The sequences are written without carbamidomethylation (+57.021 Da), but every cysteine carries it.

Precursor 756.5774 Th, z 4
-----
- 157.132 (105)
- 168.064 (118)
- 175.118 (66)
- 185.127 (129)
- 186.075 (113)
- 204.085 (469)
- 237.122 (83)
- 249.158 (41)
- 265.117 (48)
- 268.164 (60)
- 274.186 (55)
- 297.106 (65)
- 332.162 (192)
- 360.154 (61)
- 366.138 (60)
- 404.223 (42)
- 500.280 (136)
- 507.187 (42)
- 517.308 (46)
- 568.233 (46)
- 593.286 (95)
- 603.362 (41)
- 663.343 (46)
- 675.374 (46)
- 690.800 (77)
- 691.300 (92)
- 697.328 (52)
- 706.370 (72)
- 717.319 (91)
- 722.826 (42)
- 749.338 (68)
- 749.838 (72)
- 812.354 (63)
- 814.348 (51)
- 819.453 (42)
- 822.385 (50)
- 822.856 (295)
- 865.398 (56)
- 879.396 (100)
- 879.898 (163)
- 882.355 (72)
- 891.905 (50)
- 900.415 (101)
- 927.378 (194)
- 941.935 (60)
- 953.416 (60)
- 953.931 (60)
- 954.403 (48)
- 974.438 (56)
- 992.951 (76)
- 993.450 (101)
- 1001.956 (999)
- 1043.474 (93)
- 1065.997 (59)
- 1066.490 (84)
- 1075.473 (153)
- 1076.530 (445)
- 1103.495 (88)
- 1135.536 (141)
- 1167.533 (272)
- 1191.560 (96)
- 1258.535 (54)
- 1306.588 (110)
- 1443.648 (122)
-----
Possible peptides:
1. ALM[+15.9949]PFDSLHDDPCLLTNR with an N-glycan of about 892 Da, composition not settled [90%]
Precursor neutral mass: 3022.280 Da
Peak annotations: y_1 at 175.118, y_15(2+) at 900.415, b_2 at 185.127, b_3 at 332.162, b_6 at 691.300, b_11 at 1258.535, y_15-17(2+) at 891.905, b_3-64 at 268.164, a_2 at 157.132, HexNAc-2H2O at 168.064, HexNAc-H2O at 186.075, HexNAc at 204.085, HexHexNAc at 366.138, Y0(2+) at 1065.997, Y1(2+) at 1167.533, internal-PFD at 360.154, internal-M[+15.9949]PFD at 507.187, internal-PFDSLH at 697.328, Y0(2+) isotope at 1066.490

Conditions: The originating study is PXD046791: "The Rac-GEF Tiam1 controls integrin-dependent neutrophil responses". The origin of the sample is Mus musculus. Peptides were generated by digestion with trypsin. Tandem mass spectra were obtained on Orbitrap Fusion Lumos by means of HCD fragmentation.